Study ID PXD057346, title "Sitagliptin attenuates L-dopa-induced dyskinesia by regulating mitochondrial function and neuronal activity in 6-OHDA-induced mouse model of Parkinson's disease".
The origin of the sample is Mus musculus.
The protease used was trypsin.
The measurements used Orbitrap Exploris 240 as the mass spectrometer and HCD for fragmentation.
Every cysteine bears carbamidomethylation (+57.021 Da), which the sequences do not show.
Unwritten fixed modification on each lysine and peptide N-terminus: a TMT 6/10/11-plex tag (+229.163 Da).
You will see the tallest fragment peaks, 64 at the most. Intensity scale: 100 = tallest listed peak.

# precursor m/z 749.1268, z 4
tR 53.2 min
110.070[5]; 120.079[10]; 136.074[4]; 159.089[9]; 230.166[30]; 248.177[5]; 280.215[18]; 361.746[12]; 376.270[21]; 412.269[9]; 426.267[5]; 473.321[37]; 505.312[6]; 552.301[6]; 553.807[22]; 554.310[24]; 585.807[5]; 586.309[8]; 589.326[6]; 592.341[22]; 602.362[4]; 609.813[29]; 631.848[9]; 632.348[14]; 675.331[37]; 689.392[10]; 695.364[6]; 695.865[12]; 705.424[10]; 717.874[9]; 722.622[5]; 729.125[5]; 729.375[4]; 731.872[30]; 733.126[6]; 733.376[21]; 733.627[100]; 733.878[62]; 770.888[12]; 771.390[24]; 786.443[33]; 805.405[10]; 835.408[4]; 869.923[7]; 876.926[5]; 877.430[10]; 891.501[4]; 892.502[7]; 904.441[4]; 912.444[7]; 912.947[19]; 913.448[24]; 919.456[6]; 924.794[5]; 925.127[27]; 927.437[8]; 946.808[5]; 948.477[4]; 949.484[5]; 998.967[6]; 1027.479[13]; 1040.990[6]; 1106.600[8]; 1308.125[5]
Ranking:
#1 KYTM[Oxidation]GDAPDYDRSQWLSEK, 99%
Modified residues: oxidation on M4
Error: -14.3 ppm
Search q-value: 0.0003
Precursor neutral mass: 2992.478 Da
Order not shown by the fragments: K1-T3, M4-D6, P8-D9, Y10-D11, S13-Q14
Fragment assignments:
376.27 y1
505.31 y2
592.34 y3
705.42 y4
891.50 y5
1106.60 y7
631.85 y8++
770.89 y10++
876.93 y12++
912.44 y13++
426.27 b3++
585.81 b6++
733.13 precursor-CH4SO++++
136.07 Y immonium
159.09 W immonium
230.17 intact tag
632.35 y8++ isotope
877.43 y12++ isotope